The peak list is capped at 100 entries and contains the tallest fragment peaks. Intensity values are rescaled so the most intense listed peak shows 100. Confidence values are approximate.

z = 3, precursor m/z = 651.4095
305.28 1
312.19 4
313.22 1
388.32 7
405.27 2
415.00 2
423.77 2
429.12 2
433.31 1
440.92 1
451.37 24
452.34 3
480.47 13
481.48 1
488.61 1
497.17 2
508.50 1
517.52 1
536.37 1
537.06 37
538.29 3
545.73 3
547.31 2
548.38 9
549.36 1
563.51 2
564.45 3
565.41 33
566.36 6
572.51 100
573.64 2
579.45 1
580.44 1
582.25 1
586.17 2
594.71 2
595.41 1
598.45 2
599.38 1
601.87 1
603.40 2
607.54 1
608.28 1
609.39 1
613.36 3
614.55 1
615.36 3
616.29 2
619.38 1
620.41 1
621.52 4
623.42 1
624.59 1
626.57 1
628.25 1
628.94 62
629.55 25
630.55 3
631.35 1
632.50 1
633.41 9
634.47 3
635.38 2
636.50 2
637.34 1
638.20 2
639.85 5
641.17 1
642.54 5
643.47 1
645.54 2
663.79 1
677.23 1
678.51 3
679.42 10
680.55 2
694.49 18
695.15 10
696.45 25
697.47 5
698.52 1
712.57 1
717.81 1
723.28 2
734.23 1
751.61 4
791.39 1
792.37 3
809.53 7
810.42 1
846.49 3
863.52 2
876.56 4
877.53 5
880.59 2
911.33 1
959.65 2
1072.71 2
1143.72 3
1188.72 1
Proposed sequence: (+304.21)-LVLSELLAIMNK(+304.21)
Match probability: 99%
Alternatives: none
Theoretical neutral mass: 1951.2037 Da
Error: +1.5 ppm
Explained intensity: 67%
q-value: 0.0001
Species: Homo sapiens
Order taken from the database: L1-E5
Peaks accounted for: y1 = 451.37 | y1 M+1 = 452.34 | b6++ = 480.47 | b7++ = 537.06 | y2-NH3 = 548.38 | y2-NH3 M+1 = 549.36 | y2 = 565.41 | y2 M+1 = 566.36 | b8++ = 572.51 | b9++ = 628.94 | y3-H2O = 678.51 | y3-NH3 = 679.42 | y3-NH3 M+1 = 680.55 | b10++ = 694.49 | y3 = 696.45 | y3 M+1 = 697.47 | b11++ = 751.61 | y4 = 809.53 | y4 M+1 = 810.42 | b5 = 846.49 | y5 = 880.59 | b6 = 959.65 | b7 = 1072.71 | b8 = 1143.72

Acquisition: Sample origin: Homo sapiens. Sample conditions: strain: HEK293T; material: cultured cells; extract: AHA-labelled newly synthesized proteins, streptavidin enrichment. Protease: trypsin. Mass spectrometer: Orbitrap Fusion Lumos. Fragmentation method: CID. Low-resolution MS/MS; allow 0.5 m/z on fragment masses.